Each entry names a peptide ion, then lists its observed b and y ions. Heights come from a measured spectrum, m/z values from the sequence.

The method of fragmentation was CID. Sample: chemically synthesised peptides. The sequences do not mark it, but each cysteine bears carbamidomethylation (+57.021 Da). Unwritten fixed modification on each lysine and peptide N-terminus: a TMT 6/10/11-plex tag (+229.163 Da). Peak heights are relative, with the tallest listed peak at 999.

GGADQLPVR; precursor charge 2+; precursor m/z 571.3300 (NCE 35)
175.119 50 y1
287.192 20 b1
344.213 10 b2
371.240 60 y3
415.250 20 b3
484.324 30 y4
530.277 999 b4
612.383 919 y5
658.336 150 b5
727.410 30 y6
771.420 340 b6
798.447 10 y7
855.468 20 y8
868.473 20 b7
967.541 130 b8

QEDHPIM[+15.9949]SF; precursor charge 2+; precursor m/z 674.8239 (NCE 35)
253.118 10 y2
358.229 110 b1
370.182 90 b4^2+
400.154 110 y3
418.709 60 b5^2+
475.251 390 b6^2+
487.271 70 b2
513.238 30 y4
548.768 999 b7^2+
592.284 330 b8^2+
602.298 290 b3
610.291 480 y5
739.357 859 b4
747.349 50 y6
836.410 20 b5
862.376 40 y7
949.494 260 b6

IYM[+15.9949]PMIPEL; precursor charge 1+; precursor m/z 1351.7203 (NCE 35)
506.318 60 b2
653.353 130 b3
699.375 10 y6
881.446 180 b5
994.530 999 b6
1220.626 100 b8

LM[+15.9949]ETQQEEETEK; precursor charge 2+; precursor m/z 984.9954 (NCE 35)
376.276 999 y1
606.366 999 y3
735.409 500 y4
864.451 999 y5
1105.540 500 b7
1350.659 999 y9
1363.625 500 b9
1593.715 500 b11